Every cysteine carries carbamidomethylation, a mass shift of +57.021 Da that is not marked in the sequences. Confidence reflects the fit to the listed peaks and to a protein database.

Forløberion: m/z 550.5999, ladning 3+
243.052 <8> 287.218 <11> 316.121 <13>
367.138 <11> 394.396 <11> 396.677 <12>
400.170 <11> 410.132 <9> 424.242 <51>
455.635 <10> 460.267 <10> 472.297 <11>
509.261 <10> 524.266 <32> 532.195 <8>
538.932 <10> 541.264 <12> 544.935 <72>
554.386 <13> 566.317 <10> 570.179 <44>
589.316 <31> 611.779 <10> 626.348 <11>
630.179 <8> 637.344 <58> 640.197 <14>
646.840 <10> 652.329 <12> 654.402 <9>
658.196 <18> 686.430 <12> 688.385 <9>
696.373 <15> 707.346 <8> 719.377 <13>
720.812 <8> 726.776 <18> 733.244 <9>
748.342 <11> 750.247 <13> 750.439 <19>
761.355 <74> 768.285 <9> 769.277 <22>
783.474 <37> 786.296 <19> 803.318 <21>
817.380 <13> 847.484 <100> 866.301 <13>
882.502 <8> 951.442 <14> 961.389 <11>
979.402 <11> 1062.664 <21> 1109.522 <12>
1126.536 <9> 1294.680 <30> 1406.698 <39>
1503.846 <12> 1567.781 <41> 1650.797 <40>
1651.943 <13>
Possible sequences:
- QDNDDSKPLLMVM(ox)K [about even]
- QDNDDSKPLLM(ox)VMK [about even]
The site of the modification is ambiguous.
Neutral mass: 1648.778 Da
Peak labels (best match):
243.052 <8> [?] 287.218 <11> [?] 316.121 <13> [?]
367.138 <11> [?] 394.396 <11> [?] 396.677 <12> [?]
400.170 <11> [?] 410.132 <9> [?] 424.242 <51> [y7++]
455.635 <10> [?] 460.267 <10> [?] 472.297 <11> [?]
509.261 <10> [?] 524.266 <32> [y4] 532.195 <8> [?]
538.932 <10> [?] 541.264 <12> [?] 544.935 <72> [precursor-NH3+++]
554.386 <13> [?] 566.317 <10> [?] 570.179 <44> [b5-H2O]
589.316 <31> [y10++] 611.779 <10> [?] 626.348 <11> [?]
630.179 <8> [?] 637.344 <58> [y5] 640.197 <14> [?]
646.840 <10> [y11++] 652.329 <12> [?] 654.402 <9> [?]
658.196 <18> [b6-NH3] 686.430 <12> [y6-CH4SO] 688.385 <9> [?]
696.373 <15> [?] 707.346 <8> [?] 719.377 <13> [?]
720.812 <8> [?] 726.776 <18> [?] 733.244 <9> [?]
748.342 <11> [?] 750.247 <13> [?] 750.439 <19> [y6]
761.355 <74> [y13++] 768.285 <9> [?] 769.277 <22> [?]
783.474 <37> [?] 786.296 <19> [b7-NH3] 803.318 <21> [b7]
817.380 <13> [?] 847.484 <100> [y7] 866.301 <13> [?]
882.502 <8> [?] 951.442 <14> [?] 961.389 <11> [?]
979.402 <11> [?] 1062.664 <21> [?] 1109.522 <12> [b10-NH3]
1126.536 <9> [b10] 1294.680 <30> [?] 1406.698 <39> [y12]
1503.846 <12> [?] 1567.781 <41> [?] 1650.797 <40> [?]
1651.943 <13> [?]

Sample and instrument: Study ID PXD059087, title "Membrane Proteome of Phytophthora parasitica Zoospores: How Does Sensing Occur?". organism=Phytophthora nicotianae. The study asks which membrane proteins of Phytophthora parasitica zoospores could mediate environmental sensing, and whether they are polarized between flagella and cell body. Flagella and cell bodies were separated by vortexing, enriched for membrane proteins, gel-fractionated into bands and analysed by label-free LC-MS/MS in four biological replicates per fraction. Recorded for this sample: material: zoospore cell body membrane fraction; time: zoospore stage; medium: V8 liquid medium, then 2% water agar for 7 days, zoospores released in water; extract: membrane-enriched (Mem-PER), SDS-PAGE gel band in-gel tryptic digest. Protein digestion was performed with trypsin. Acquired on timsTOF Pro.